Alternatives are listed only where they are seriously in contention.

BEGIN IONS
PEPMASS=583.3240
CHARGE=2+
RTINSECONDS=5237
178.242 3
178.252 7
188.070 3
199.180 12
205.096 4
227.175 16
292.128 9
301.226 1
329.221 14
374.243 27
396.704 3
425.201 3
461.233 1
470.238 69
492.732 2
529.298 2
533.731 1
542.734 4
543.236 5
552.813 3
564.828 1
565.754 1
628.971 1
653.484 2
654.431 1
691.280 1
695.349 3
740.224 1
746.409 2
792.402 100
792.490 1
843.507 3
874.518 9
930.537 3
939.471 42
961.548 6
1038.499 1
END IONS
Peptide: LLFPGKAFSW
Assignment confidence: secure, 99%
Modifications: none | Precursor mass error: +0.2 ppm | Matched intensity: 81% | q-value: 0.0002 | Organism: Homo sapiens | Residues whose order the peaks leave open: G5-F8
Peak labels: 792.402 (y7); 470.238 (y8++); 939.471 (y8); 374.243 (b3); 227.175 (b2); 199.180 (a2); 874.518 (b8); 292.128 (y2); 961.548 (b9); 205.096 (y1); 695.349 (y6); 396.704 (y7++); 461.233 (y8-H2O++)

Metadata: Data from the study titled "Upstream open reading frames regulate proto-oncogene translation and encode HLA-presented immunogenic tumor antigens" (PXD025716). Source species: Homo sapiens. Experimental condition: material: CD34-enriched hematopoietic progenitor cells from mobilized blood; clinical group: benign (no hematological malignancy); extract: HLA class I peptides (W6/32 immunoaffinity); method: nano-LC-MS/MS, Orbitrap Fusion Lumos, CID, positive. The peptides under study were measured in the absence of a protease digestion step. Ion dissociation was performed by CID.